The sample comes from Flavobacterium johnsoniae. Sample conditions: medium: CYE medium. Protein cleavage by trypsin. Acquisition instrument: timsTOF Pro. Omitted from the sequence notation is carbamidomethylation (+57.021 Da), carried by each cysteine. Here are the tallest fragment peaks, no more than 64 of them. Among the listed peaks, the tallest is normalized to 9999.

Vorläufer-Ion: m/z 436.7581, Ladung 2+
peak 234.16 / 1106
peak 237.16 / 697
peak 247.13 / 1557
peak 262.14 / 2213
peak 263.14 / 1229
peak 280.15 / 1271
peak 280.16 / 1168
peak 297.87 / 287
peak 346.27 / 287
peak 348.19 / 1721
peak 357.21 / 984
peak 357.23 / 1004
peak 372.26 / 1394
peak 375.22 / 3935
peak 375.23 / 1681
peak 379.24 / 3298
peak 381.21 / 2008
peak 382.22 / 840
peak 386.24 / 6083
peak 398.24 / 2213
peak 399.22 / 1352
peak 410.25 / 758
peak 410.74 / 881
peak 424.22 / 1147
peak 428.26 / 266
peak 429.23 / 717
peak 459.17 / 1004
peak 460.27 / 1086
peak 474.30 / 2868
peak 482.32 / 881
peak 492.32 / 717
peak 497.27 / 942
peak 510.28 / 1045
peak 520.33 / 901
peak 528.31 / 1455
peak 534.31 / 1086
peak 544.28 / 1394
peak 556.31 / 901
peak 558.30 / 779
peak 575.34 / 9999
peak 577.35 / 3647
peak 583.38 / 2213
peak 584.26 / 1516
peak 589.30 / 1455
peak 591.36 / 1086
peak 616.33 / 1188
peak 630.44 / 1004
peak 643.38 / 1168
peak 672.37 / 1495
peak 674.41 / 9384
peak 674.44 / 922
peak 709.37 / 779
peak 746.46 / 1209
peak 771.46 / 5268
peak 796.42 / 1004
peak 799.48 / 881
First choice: TPVTVIDK, probability 0.99
Precursor error: +0.2 ppm
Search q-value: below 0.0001
Stretches of unproven order: D7-K8
Ions assigned: y5+ 575.34; y6+ 674.41; y7++ 386.24; y7+ 771.46; y4+ 474.30; y2+ 262.14; b4-H2O+ 381.21; y3+ 375.23; b4+ 399.22; b3-H2O+ 280.16; y5-NH3+ 558.30